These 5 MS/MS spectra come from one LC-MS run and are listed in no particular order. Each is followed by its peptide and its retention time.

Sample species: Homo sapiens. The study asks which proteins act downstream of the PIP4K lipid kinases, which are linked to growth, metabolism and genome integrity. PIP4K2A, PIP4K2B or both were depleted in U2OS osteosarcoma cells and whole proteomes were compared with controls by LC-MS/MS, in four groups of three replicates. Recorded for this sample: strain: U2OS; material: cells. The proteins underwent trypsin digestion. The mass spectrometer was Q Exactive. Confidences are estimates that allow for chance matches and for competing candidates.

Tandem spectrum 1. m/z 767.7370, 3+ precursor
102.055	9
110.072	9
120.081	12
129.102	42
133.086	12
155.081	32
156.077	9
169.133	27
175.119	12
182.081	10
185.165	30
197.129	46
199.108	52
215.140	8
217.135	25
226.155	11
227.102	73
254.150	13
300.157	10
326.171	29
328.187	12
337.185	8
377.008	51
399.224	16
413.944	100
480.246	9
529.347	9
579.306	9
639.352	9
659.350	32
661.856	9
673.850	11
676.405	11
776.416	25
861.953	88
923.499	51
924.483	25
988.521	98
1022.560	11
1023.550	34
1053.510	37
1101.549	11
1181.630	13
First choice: VPEPGVPTETIKDMMFQLLR 0.99
Annotated peaks:
988.521: y17++
861.953: y14++
197.129: b2
1053.510: y8
659.350: y17+++
326.171: b3
169.133: a2
1181.630: y9
254.150: internal PGV
175.119: y1
120.081: imm. F
673.850: b13-NH3++
1101.549: y19++
676.405: y5
529.347: y4
480.246: b5
579.306: b6
102.055: imm. E
639.352: y10-NH3++
RT (min): 153.0

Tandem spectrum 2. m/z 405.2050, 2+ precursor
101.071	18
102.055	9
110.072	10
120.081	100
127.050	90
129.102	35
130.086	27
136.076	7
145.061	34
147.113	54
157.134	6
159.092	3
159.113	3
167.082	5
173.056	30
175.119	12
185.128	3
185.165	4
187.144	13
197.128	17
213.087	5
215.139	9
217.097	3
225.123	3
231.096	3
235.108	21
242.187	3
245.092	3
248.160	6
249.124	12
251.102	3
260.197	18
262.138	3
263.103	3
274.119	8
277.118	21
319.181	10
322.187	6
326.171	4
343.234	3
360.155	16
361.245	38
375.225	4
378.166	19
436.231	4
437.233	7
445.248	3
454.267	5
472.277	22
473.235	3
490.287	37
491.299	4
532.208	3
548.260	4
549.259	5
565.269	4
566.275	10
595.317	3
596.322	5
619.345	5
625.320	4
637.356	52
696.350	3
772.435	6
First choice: GDFETIK 0.99
Annotated peaks:
120.081: imm. F
147.113: y1
637.356: y5
361.245: y3
490.287: y4
129.102: y1-H2O
145.061: a2
173.056: b2
130.086: y1-NH3
472.277: y4-H2O
277.118: internal FE
235.108: internal DF-CO
378.166: internal FET
260.197: y2
197.128: internal TI-H2O
360.155: internal FET-H2O
187.144: internal TI-CO
249.124: internal FE-CO
319.181: y5++
215.139: internal TI
102.055: imm. E
213.087: internal ET-H2O
619.345: y5-H2O
231.096: internal ET
242.187: y2-H2O
343.234: y3-H2O
263.103: internal DF
532.208: b5-H2O
RT (min): 16.5

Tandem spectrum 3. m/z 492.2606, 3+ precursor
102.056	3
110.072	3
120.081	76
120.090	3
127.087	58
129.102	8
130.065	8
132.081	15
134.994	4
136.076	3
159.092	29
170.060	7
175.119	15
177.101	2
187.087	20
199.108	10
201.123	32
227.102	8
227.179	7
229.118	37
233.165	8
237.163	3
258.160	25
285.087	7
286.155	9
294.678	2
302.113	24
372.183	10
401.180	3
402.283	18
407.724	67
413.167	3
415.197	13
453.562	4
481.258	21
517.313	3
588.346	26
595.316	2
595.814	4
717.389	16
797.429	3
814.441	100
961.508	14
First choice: VWDLFPEADKVR 0.98
Annotated peaks:
814.441: y7
120.081: imm. F
407.724: y7++
229.118: internal DL
201.123: internal DL-CO
159.092: imm. W
588.346: y5
258.160: a2
302.113: internal WD
481.258: y8++
402.283: y3
717.389: y6
175.119: y1
961.508: y8
415.197: internal WDL
199.108: internal PE-CO
286.155: b2
227.102: internal PE
401.180: b3
517.313: y4
102.056: imm. E
413.167: internal PEAD
294.678: y5++
595.316: y10++
RT (min): 98.1

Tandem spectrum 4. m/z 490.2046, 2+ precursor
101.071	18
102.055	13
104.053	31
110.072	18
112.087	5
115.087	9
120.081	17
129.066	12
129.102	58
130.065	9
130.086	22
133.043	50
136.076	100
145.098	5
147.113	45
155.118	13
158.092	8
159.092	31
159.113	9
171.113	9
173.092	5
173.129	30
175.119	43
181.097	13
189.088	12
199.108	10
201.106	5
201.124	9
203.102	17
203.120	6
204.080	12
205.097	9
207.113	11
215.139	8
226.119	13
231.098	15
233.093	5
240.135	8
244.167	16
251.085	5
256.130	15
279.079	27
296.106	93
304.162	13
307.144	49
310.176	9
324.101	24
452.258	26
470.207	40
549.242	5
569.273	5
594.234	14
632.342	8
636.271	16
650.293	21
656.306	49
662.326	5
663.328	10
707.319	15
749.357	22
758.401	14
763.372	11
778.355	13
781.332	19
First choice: C(cam)YSVYC(cam)K 0.99
Annotated peaks:
136.076: imm. Y
296.106: a2
129.102: y1-H2O
133.043: a1
307.144: y2
656.306: y5
147.113: y1
470.207: y3
324.101: b2
130.086: y1-NH3
569.273: y4
RT (min): 10.9

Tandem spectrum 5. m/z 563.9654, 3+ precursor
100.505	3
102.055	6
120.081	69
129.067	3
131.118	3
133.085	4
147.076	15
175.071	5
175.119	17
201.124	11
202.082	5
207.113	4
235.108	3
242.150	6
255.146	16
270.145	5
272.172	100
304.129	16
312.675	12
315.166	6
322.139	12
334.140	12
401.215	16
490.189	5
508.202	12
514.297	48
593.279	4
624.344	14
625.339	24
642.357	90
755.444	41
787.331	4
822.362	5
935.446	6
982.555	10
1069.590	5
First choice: SSFADISNLLQIEPR 0.99
Annotated peaks:
272.172: y2
642.357: y5
120.081: imm. F
514.297: y4
755.444: y6
175.119: y1
304.129: b3-H2O
255.146: y2-NH3
401.215: y3
147.076: a2
624.344: y5-H2O
312.675: y5-H2O++
334.140: internal FAD
508.202: b5
322.139: b3
201.124: internal IS
242.150: internal LQ
102.055: imm. E
935.446: b9
315.166: internal ISN
490.189: b5-H2O
175.071: b2
202.082: internal SN
1069.590: y9
822.362: b8
207.113: internal SF-CO
235.108: internal SF
RT (min): 144.9